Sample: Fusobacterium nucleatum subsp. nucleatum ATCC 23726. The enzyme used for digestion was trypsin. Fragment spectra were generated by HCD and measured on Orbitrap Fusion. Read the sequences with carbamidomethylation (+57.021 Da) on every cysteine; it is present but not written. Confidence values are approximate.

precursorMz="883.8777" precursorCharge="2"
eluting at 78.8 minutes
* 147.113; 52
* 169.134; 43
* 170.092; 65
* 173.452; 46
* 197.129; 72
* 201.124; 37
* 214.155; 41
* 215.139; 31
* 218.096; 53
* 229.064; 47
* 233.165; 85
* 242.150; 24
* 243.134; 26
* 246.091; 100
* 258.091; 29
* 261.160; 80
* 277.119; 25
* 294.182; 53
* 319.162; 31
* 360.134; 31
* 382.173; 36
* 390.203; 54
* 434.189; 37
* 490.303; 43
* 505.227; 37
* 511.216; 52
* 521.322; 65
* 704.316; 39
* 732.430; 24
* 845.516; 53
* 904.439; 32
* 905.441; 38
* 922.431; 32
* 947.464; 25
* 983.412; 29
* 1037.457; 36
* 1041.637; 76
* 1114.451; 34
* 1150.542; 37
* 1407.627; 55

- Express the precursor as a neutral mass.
  1765.741 Da; that is (m/z − 1.00728) times 2.

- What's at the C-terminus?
  Lysine [K].

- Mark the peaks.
  147.113: y1 | 294.182: y2 | 922.431: y7 | 1037.457: y8 | 1150.542: y9 | 1407.627: y11 | 704.316: y11++ | 246.091: b2 | 360.134: b3 | 229.064: b2-NH3 | 218.096: a2

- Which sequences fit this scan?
  NMNPCIDCHSLMFK
Match confidence: 0.99

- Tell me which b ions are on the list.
  b2 and b3.

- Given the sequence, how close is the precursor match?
  The m/z calculates to 883.8777, so the error is 0.0 ppm.

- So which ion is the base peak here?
  Ion b2 is the peak at m/z 246.091: the first 2 residues (NM), charge 1+.

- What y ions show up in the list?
  y1, y2, y7, y8, y9 and y11.